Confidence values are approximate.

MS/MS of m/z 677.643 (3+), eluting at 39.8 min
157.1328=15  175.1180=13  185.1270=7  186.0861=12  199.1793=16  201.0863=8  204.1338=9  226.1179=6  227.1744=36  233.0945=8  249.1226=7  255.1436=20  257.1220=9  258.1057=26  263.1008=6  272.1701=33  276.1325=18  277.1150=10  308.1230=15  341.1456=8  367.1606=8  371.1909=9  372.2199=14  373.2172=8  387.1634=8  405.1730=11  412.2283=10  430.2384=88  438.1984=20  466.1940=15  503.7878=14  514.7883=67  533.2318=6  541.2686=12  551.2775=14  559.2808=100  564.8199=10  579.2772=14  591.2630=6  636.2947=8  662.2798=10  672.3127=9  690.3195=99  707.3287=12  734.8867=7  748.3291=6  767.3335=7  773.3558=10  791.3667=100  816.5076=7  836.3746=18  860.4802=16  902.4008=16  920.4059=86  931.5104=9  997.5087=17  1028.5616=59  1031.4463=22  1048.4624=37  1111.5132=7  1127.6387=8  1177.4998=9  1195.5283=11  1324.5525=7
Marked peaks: 175.12 is y1, 201.09 is int. AE, 233.09 is int. TM, 249.12 is int. EF-CO, 255.14 is y2-NH3, 258.11 is int. QE, 272.17 is y2, 276.13 is int. FQ, 277.12 is int. EF, 308.12 is int. SGY, 371.19 is int. LGAE, 373.22 is y3, 387.16 is int. EFQ-H2O, 405.17 is int. EFQ, 412.23 is y4-H2O, 430.24 is y4, 438.20 is a5, 466.19 is b5, 541.27 is y5-H2O, 551.28 is a6, 559.28 is y5, 579.28 is b6, 636.29 is b7, 672.31 is y6-H2O, 690.32 is y6, 707.33 is b8, 773.36 is y7-H2O, 791.37 is y7, 836.37 is b9, 902.40 is y8-H2O, 920.41 is y8, 1031.45 is y9-NH3, 1048.46 is y9, 1195.53 is y10, 1324.55 is b13-NH3
Putative peptide: ASSGYLGAEFQETMEGTPR (prob. 0.99)
Formula: C86H131N23O32S
Theoretical neutral mass: 2029.9051 Da
Matched intensity: 69%
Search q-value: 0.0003

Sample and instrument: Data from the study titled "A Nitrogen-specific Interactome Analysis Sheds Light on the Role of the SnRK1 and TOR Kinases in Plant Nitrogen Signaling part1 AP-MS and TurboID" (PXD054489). Sample origin: Arabidopsis thaliana. Recorded for this sample: strain: PSB-D cell culture; material: cell suspension culture cells. Digested with trypsin. Instrument | Q Exactive.